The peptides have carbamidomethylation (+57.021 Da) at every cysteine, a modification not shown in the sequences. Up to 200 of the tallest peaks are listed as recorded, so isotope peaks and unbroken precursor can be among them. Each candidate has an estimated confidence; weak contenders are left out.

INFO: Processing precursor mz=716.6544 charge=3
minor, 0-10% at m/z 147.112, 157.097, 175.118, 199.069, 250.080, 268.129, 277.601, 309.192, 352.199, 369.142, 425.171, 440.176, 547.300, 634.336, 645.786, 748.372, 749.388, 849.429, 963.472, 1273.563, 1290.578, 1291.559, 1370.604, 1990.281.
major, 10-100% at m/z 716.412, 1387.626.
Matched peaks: y(1) +R (175.118), y(4) +PFQ (547.300), y(5) +S (634.336), y(6) +N (748.372), y(7) +T (849.429), y(8) +N (963.472), y(11) +PDD (1290.578), y(11)²⁺ (645.786), y(12) +P (1387.626), y(11)-NH3 (1273.563), y(12)-NH3 (1370.604), b(2)-H2O (199.069), internal PPDD (425.171)
Likeliest peptide: ESSTAPTSPPDDNTNSPFQR
Assignment confidence: 90%
PTMs: none; Formula: C88H134N26O37; Explained intensity: 20%; Bonds covered: 8 of 19; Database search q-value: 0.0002; Species: Trichoplusia ni; Neutral mass: 2146.941 Da

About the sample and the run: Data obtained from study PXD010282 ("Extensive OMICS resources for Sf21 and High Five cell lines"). The study covers Spodoptera frugiperda and Trichoplusia ni. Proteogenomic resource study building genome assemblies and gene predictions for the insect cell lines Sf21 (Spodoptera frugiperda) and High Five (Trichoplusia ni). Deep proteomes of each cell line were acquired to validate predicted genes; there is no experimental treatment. Experimental condition: strain: High Five; material: cells; extract: tryptic peptides, high pH reversed-phase prefractionated; method: MaxQuant Andromeda peak list, HCD FTMS. Enzymatic digestion was performed using trypsin. Processing: isotope clusters collapsed and converted to charge 1; other peaks left as measured.